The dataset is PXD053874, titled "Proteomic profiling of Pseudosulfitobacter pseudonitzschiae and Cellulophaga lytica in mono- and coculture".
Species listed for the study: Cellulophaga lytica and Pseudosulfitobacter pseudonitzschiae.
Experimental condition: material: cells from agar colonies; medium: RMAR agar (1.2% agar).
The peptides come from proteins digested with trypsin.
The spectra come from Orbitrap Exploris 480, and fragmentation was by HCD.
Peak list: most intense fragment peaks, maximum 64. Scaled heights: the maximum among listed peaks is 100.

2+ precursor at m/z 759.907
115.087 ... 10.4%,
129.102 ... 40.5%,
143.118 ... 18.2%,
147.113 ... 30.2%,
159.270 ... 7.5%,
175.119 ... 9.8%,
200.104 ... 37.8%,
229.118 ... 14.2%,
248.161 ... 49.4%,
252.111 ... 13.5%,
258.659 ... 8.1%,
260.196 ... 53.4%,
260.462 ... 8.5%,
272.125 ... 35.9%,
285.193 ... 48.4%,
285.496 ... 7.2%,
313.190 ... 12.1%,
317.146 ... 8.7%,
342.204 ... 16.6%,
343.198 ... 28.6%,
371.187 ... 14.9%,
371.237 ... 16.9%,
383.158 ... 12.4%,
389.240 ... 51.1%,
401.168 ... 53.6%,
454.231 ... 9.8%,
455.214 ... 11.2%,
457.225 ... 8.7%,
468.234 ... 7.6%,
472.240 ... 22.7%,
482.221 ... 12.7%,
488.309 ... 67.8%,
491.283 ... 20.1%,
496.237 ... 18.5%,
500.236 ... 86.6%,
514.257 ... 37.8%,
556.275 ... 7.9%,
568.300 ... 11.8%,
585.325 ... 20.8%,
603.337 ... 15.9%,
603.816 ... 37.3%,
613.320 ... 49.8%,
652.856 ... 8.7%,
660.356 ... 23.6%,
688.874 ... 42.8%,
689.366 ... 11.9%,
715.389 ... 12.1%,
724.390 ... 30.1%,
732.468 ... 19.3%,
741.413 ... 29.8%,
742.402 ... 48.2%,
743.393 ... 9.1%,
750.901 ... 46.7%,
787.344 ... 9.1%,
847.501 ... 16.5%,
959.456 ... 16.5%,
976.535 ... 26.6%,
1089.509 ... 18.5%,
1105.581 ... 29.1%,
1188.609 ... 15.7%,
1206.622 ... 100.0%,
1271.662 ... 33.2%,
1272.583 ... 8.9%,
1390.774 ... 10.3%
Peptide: AAGITEEDLKKDTK
Estimated probability: 99%
Molecular formula: C64H111N17O25; Monoisotopic mass: 1517.7937 Da; Intensity explained: 44%; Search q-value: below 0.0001; Organism: Cellulophaga lytica; Order not fixed by the main ion series: L9-K10, K11-D12
Fragment matches: 115.087: a_2; 129.102: y_1-18; 147.113: y_1; 200.104: b_3; 248.161: y_2; 285.193: a_4; 313.190: b_4; 343.198: AGIT internal; 491.283: y_4; 603.816: y_10^2; 660.356: y_11^2; 688.874: y_12^2; 715.389: y_13-18^2; 724.390: y_13^2; 732.468: y_6; 750.901: p-18^2; 787.344: b_8; 847.501: y_7; 976.535: y_8; 1105.581: y_9; 1188.609: y_10-18; 1206.622: y_10; 1271.662: b_12